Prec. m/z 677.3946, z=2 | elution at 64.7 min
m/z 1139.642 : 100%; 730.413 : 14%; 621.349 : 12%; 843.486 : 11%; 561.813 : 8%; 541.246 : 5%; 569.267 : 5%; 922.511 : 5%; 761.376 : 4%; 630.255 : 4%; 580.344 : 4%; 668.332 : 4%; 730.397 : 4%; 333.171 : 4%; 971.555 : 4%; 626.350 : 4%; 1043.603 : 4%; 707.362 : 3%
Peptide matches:
#1 ITPAQLNVIADAK (prob. 90%)
Modifications: none; Chemical formula: C60H104N16O19; Intensity explained: 70%; Bond coverage: 5 of 12; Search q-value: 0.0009
Peak labels:
m/z 1139.642 : 100% [y11]; 730.413 : 14% [y7]; 621.349 : 12% [unknown]; 843.486 : 11% [y8]; 561.813 : 8% [y11-NH3++]; 541.246 : 5% [unknown]; 569.267 : 5% [unknown]; 922.511 : 5% [unknown]; 761.376 : 4% [unknown]; 630.255 : 4% [unknown]; 580.344 : 4% [unknown]; 668.332 : 4% [unknown]; 730.397 : 4% [unknown]; 333.171 : 4% [y3]; 971.555 : 4% [y9]; 626.350 : 4% [unknown]; 1043.603 : 4% [unknown]; 707.362 : 3% [unknown]

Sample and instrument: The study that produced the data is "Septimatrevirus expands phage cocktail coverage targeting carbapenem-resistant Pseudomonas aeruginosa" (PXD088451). Proteins were proteolysed with trypsin. Spectra from timsTOF HT.